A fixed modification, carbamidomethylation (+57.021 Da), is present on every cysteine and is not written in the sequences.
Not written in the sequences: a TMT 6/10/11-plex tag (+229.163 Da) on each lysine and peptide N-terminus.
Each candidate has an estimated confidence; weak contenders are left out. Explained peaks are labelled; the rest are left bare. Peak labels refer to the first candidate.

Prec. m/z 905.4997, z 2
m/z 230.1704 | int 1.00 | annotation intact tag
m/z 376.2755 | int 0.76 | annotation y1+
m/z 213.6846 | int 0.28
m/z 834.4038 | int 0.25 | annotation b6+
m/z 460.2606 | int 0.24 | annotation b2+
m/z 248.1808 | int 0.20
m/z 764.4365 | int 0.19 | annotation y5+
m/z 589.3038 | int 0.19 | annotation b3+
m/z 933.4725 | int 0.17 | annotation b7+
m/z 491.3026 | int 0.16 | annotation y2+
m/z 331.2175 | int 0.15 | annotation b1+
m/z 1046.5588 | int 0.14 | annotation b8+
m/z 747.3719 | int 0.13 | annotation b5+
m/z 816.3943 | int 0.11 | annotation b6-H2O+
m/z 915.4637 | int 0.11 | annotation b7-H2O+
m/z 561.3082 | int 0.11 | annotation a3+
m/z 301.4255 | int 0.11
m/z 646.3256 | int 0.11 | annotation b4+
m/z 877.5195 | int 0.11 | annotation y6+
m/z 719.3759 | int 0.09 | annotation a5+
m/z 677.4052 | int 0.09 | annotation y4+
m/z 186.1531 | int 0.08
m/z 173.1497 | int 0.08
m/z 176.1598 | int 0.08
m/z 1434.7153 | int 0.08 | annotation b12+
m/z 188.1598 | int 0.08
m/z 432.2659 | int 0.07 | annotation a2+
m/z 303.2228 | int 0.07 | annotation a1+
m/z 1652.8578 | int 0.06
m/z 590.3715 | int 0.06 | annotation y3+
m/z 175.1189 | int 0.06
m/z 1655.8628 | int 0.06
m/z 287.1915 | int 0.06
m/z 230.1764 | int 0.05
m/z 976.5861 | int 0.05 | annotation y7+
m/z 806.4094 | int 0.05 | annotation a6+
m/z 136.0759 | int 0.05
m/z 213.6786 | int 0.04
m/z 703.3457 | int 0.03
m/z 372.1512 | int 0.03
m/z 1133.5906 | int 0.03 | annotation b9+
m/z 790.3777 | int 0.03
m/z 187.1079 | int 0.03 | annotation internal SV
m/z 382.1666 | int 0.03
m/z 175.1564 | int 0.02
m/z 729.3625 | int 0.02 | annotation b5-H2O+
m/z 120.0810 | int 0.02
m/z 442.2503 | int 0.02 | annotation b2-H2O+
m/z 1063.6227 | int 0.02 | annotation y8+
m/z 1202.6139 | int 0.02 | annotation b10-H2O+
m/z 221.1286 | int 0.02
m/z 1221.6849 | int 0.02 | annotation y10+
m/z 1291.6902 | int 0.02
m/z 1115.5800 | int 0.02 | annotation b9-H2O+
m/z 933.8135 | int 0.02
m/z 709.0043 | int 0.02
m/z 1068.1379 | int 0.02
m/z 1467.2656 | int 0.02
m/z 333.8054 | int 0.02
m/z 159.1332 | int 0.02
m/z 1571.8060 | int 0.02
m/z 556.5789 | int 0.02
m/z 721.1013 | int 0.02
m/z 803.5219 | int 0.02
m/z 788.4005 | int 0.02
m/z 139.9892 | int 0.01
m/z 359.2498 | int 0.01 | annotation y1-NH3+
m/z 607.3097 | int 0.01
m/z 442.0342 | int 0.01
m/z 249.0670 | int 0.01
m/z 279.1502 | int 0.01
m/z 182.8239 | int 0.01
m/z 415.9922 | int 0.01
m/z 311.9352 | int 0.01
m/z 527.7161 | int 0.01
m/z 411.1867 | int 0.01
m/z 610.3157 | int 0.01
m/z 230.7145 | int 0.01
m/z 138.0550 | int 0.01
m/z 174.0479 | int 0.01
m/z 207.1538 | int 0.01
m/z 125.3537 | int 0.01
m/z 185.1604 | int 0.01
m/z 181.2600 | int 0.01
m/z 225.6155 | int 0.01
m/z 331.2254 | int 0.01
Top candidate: TEEGTSVLSSVDK, near certain, 99%
Precursor error: +4.2 ppm; Matched intensity: 71%; Cleavages seen: 12 of 12; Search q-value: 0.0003; Protein match: Islet cell autoantigen 1 (Ica1, P97411); Residues: 315-327; Protein's organism: Mus musculus; Observed mass: 1808.985 Da; Order not shown by the fragments: none

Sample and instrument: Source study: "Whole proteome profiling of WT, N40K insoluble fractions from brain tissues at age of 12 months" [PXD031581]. The sample was obtained from Mus musculus. Experimental condition: run type: fraction series; material: hippocampus; time: 12 months of age; extract: RIPA-insoluble fraction (8 M urea, 2% SDS); tmt mix: wild type and N40K transgenic; fraction: 32. Cleavage enzyme: trypsin. Setup: Q Exactive HF, HCD.